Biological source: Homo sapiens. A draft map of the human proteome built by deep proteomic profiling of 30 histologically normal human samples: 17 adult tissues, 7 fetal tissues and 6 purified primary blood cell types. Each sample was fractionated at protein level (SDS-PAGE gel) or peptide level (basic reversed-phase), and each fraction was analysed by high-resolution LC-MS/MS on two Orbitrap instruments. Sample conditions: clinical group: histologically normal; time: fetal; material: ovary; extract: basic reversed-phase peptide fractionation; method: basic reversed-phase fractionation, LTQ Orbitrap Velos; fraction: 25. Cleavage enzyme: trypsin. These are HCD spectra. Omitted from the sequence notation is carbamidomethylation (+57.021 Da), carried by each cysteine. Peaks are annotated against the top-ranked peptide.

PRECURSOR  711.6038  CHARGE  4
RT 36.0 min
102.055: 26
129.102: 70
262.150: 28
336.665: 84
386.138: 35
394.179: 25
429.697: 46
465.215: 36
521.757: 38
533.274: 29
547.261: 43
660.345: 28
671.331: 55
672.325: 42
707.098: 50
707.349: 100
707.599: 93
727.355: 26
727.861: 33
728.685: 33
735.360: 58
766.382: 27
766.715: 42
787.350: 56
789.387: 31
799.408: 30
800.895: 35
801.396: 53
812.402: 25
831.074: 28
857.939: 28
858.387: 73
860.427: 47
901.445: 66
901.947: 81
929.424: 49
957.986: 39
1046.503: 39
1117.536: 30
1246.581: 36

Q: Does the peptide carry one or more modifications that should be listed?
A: Yes, namely cyclisation to pyroglutamate on the N-terminus.

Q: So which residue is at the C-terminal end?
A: R, arginine.

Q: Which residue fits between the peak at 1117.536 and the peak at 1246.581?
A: Measured gap 129.045 versus residue mass 129.043: a match to glutamate (E).

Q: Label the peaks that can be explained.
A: immonium E at 102.055, y2 at 262.150, y5²⁺ at 336.665, y6²⁺ at 394.179, y7²⁺ at 429.697, y8²⁺ at 465.215, y9²⁺ at 521.757, y14³⁺ at 533.274, b5 at 547.261, b6 at 660.345, y12²⁺ at 671.331, y5 at 672.325, p-H2O⁴⁺ at 707.098, p-NH3⁴⁺ at 707.349, p-NH3⁴⁺ M+1 at 707.599, y19³⁺ at 728.685, y13²⁺ at 735.360, y20³⁺ at 766.382, y20³⁺ M+1 at 766.715, y6 at 787.350, b7 at 789.387, y14²⁺ at 799.408, y22³⁺ at 831.074, y7 at 858.387, b8 at 860.427, b16²⁺ at 901.445, b16²⁺ M+1 at 901.947, y8 at 929.424, b17²⁺ at 957.986, b9 at 1046.503, b10 at 1117.536, b11 at 1246.581

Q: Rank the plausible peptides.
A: {"[-17.0265]-QQLGHIEAWAEKQGLELAADCHLSR": "99%"}